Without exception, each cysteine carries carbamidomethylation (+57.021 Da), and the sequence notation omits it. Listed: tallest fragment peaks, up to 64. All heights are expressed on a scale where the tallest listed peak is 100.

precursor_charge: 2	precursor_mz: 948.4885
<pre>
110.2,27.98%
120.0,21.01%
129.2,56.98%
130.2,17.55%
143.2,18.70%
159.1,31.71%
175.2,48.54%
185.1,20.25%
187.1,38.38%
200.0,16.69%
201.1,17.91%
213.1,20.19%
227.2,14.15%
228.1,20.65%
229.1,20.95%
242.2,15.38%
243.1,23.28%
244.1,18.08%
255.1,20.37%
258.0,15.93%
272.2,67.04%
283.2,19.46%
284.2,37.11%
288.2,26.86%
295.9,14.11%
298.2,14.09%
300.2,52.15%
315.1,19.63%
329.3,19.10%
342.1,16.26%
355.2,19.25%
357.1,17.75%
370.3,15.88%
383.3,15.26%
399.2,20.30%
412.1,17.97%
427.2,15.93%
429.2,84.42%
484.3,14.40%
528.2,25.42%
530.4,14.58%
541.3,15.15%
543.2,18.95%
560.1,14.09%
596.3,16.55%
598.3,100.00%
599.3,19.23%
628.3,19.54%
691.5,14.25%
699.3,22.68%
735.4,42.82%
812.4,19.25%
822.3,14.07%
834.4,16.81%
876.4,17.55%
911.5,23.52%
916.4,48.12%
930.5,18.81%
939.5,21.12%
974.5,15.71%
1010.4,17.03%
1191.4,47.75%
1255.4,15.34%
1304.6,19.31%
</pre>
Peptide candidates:
  WLEVLGCGM[Oxidation]VHPNVLR (firm)
Modifications: oxidation on M9 | Precursor error: +4.1 ppm | Cleavages seen: 9 of 15 | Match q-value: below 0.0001 | Observed mass: 1894.962 Da
Fragment matches: 110.2 (immonium H); 175.2 (y1); 272.2 (a2); 288.2 (y2); 300.2 (b2); 370.3 (y3-NH3); 429.2 (b3); 484.3 (y4-NH3); 528.2 (b4); 598.3 (y5); 599.3 (y5 iso1); 628.3 (y11++); 735.4 (y6); 834.4 (y7); 939.5 (prec-H2O++)

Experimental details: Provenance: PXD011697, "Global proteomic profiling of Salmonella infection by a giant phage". Source species: Salmonella phage SPN3US. Conditions of this sample: material: cells; medium: M9CA medium with glucose. The protein sample was treated with trypsin for digestion. Spectra were acquired on Orbitrap Fusion Lumos. Fragment masses are of low resolution, good to about 0.5 m/z.